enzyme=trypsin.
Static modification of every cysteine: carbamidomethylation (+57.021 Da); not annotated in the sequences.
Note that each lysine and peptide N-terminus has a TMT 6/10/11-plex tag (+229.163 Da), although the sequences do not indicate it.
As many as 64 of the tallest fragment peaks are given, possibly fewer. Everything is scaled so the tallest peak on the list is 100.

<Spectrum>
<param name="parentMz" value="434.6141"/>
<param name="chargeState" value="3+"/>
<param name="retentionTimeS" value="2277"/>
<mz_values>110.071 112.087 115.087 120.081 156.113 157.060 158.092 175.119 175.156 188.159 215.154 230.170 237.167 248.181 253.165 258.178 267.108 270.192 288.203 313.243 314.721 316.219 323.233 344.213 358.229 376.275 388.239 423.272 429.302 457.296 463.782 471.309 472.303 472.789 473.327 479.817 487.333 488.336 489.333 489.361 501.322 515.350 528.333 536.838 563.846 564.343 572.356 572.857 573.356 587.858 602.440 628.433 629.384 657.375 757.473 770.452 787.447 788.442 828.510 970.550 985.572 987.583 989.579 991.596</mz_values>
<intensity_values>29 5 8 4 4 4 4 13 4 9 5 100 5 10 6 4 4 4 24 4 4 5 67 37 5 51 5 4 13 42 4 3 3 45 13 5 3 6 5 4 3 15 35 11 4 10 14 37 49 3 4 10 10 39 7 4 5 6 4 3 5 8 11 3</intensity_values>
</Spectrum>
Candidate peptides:
1. NIAELRK (secure, 99%)
Modified residues: only the fixed ones | Elemental formula: C52[13C]8H106N14[15N]2O15 | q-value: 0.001 | Observed mass: 1300.820 Da
Peak labels: intact tag 230.17 | y3(2+) 323.23 | y1 376.28 | b2 457.30 | b4 657.38 | b1 344.21 | b3 528.33 | y2-NH3 515.35 | a2 429.30 | a4 629.38 | y3-NH3 628.43 | y4-NH3 757.47 | y6(2+) 479.82 | a1 316.22 | imm(R-NH3) 112.09 | y2-NH3(2+) 258.18 | y5(2+) 423.27 | internal LR 270.19 | b5 770.45 | y5-NH3 828.51 | y3-NH3(2+) 314.72 | b6(2+) 463.78